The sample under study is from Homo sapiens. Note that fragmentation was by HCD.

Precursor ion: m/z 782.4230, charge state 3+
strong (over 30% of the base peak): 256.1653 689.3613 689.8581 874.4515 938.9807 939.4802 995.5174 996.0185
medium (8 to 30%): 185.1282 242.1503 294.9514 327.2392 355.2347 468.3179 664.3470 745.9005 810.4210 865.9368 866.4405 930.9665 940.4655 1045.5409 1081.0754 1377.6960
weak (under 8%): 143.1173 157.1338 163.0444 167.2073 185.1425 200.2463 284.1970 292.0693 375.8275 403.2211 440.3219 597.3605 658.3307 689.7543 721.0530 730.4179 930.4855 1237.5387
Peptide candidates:
1) LAAVLEQELPALAENLHQEQK as its M+1 isotope - good
Modified residues: none | Theoretical neutral mass: 2343.2434 Da | Order not shown by the fragments: L1-A2, P10-K21
Interpreted peaks: 996.0185 y17++ M+1, 939.4802 y16++ M+1, 938.9807 y16++, 995.5174 y17++, 256.1653 b3+, 874.4515 y15++, 689.8581 y12++ M+1, 689.3613 y12++, 327.2392 a4+, 355.2347 b4+, 866.4405 y15-NH3++ M+1, 185.1282 b2+, 810.4210 y14++, 865.9368 y15-NH3++, 745.9005 y13++, 242.1503 internal AAV, 468.3179 b5+, 157.1338 a2+, 440.3219 a5+, 597.3605 b6+, 284.1970 internal AVL